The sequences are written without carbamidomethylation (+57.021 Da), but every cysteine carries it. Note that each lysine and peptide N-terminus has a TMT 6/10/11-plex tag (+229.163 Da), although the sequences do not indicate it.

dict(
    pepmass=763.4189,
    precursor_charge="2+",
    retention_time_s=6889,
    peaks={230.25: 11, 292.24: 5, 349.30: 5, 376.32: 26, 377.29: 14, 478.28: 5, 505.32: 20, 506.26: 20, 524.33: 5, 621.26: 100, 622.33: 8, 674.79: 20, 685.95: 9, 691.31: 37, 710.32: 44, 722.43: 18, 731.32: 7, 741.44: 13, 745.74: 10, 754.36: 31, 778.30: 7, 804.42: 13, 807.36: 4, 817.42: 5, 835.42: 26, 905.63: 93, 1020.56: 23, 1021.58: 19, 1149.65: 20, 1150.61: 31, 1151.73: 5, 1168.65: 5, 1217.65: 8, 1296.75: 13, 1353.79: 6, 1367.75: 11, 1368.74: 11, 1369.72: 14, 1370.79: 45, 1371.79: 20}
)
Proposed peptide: FEDTLWEK, probability 0.99
Calculated monoisotopic mass: 1524.8230 Da
Precursor error: +0.2 ppm
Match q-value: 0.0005
Protein: Coatomer subunit zeta (PAPYR_1761, A0ABQ8US36)
Species: Paratrimastix pyriformis
Ions assigned: 349.30: a1; 376.32: y1; 377.29: b1; 478.28: a2; 505.32: y2; 506.26: b2; 621.26: b3; 622.33: b3 iso1; 691.31: y3; 722.43: b4; 754.36: precursor-H2O++; 804.42: y4; 817.42: b5-H2O; 835.42: b5; 905.63: y5; 1020.56: y6; 1021.58: b6; 1149.65: y7; 1150.61: b7; 1151.73: b7 iso1

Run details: organism=Paratrimastix pyriformis. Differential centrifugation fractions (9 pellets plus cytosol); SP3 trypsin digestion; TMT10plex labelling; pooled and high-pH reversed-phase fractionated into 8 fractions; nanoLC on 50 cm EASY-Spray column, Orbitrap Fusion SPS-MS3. Experimental condition: material: cells; tmt channels: differential centrifugation subcellular fractions (LOPIT). For digestion, trypsin was used. MS2 spectra: CID, acquired on Orbitrap Fusion. Low-resolution MS/MS; allow 0.5 m/z on fragment masses.